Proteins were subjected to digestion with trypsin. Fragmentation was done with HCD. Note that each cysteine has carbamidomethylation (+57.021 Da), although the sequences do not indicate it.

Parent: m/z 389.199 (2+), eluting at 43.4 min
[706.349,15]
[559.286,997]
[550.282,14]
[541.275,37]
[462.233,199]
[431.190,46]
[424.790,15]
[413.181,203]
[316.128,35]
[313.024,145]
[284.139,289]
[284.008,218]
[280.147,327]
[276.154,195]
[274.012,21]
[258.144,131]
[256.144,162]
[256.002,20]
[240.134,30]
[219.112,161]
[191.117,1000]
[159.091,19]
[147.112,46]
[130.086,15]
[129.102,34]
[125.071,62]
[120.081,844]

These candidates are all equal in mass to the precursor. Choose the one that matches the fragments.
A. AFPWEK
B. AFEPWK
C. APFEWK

Chosen: A (AFPWEK). Matched b and y ions stand at 7 for A, 5 for B and 3 for C.

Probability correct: 0.99
Fragment matches: 191.12 a2, 559.29 y4, 120.08 imm. F, 280.15 y4^2, 284.14 int(PW), 413.18 int(PWE), 462.23 y3, 276.15 y2, 256.14 int(PW-CO), 219.11 b2, 258.14 y2-H2O, 147.11 y1, 541.28 y4-H2O, 316.13 int(WE), 129.10 y1-H2O, 159.09 imm. W, 706.35 y5, 130.09 y1-NH3